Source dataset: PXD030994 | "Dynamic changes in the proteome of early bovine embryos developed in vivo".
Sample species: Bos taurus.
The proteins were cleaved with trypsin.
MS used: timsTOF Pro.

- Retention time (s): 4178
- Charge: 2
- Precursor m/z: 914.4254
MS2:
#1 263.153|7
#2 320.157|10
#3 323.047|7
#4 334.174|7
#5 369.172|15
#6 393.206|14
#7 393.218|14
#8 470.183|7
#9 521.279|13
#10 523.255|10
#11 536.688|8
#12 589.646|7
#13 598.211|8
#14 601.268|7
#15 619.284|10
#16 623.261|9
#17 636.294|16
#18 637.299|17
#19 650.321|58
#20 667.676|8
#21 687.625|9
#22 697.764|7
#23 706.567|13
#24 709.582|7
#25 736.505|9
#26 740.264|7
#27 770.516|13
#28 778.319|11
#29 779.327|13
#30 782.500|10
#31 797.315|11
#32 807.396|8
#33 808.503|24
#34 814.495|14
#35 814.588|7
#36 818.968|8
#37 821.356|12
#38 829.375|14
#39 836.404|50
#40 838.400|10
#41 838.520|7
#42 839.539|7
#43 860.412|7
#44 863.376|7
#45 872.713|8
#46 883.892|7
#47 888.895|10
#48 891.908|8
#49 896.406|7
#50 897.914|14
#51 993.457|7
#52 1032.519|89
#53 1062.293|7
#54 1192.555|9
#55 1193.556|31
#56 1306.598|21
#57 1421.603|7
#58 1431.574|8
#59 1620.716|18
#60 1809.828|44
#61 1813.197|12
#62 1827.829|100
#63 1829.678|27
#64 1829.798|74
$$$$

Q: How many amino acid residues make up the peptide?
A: It contains 15 residues.

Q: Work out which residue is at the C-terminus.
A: Arginine, symbol R.

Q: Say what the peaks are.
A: y3 +AFR (393.218) | y4 +Q (521.279) | y5 +E (650.321) | y6 +W (836.404) | y8 +PV (1032.519) | y9 +C(cam) (1192.555) | y10 +N (1306.598) | y13++ +YST (829.375) | b3 +AVY (334.174) | b6 +STN (636.294) | b7-H2O (778.319) | precursor (1827.829)

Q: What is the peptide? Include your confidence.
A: AVYSTNC(cam)PVWEQAFR
How sure: 99%